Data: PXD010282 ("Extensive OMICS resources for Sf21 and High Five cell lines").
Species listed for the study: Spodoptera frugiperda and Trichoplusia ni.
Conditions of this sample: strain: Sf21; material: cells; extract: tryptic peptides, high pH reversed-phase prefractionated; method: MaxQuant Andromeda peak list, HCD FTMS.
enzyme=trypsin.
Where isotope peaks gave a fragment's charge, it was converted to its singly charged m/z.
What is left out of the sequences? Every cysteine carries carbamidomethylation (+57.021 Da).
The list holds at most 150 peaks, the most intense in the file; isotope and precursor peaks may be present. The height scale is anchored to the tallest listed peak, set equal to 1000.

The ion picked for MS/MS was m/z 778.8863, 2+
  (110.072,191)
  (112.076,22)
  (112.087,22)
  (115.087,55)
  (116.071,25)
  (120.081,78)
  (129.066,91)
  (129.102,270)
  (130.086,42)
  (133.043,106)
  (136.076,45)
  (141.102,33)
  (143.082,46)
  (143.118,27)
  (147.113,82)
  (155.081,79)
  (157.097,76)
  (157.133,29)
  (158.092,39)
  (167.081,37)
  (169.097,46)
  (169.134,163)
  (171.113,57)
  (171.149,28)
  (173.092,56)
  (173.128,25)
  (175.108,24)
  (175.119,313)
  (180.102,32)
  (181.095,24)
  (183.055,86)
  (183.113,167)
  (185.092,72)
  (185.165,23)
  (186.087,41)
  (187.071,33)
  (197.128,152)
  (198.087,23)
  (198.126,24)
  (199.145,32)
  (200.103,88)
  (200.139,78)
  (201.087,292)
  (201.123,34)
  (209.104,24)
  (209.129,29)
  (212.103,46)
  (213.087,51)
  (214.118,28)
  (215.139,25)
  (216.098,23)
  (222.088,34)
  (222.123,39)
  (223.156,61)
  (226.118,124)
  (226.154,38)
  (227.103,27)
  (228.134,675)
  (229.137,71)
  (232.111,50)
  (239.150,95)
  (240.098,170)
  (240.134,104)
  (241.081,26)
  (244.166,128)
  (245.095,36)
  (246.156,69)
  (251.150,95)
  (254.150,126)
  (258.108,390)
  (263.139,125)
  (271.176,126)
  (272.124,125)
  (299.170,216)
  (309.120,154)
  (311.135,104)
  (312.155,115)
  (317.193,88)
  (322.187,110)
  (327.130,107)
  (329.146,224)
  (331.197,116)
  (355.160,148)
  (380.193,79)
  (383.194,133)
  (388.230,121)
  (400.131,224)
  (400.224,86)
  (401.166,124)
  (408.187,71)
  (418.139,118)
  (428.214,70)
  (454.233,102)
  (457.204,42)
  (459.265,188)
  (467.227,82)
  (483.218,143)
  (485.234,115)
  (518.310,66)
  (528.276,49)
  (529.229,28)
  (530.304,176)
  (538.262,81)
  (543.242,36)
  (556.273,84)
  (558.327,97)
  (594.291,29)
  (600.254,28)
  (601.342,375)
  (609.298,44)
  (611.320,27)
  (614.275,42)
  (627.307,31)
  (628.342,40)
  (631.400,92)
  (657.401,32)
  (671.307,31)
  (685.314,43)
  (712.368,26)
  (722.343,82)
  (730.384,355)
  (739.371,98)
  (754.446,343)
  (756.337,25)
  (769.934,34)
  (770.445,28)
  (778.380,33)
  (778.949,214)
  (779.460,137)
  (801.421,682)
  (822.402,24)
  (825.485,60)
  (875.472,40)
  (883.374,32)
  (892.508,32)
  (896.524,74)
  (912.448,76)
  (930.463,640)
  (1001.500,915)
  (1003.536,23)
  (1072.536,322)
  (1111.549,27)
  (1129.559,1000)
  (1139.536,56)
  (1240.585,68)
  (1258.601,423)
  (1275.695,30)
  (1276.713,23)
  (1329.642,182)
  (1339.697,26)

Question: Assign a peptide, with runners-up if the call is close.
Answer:
- AGVAEGAAEAEAAAAAAR	99%

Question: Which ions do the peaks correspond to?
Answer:
175.119 → y1+
246.156 → y2+
317.193 → y3+
388.230 → y4+
459.265 → y5+
530.304 → y6+
601.342 → y7+
730.384 → y8+
801.421 → y9+
930.463 → y10+
1001.500 → y11+
1072.536 → y12+
1129.559 → y13+
1258.601 → y14+
1329.642 → y15+
129.066 → b2+
228.134 → b3+
299.170 → b4+
428.214 → b5+
485.234 → b6+
556.273 → b7+
627.307 → b8+
1240.585 → b15+
158.092 → y1-NH3+
712.368 → y8-H2O+
912.448 → y10-H2O+
1111.549 → y13-H2O+
467.227 → b6-H2O+
538.262 → b7-H2O+
609.298 → b8-H2O+
200.139 → a3+
271.176 → a4+
528.276 → a7+
115.087 → int(AA-CO)
129.102 → int(GV-CO)
143.082 → int(AA)
143.118 → int(VA-CO)
157.097 → int(GV)
171.113 → int(VA)
173.092 → int(AE-CO)
187.071 → int(EG)
200.103 → int(GAA)
201.087 → int(AE)
214.118 → int(AAA)
240.098 → int(AEG-H2O)
258.108 → int(AEG)
272.124 → int(AAE)
329.146 → int(AEGA)
401.166 → int(AEAE)
112.087 → imm(R-NH3)
229.137 → b3+ 13C

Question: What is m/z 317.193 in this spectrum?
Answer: The peak at m/z 317.193 is the ion y3+, which here means the last 3 residues (AAR), charge 1+.

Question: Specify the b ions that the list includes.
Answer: b2, b3, b4, b5, b6, b7, b8 and b15.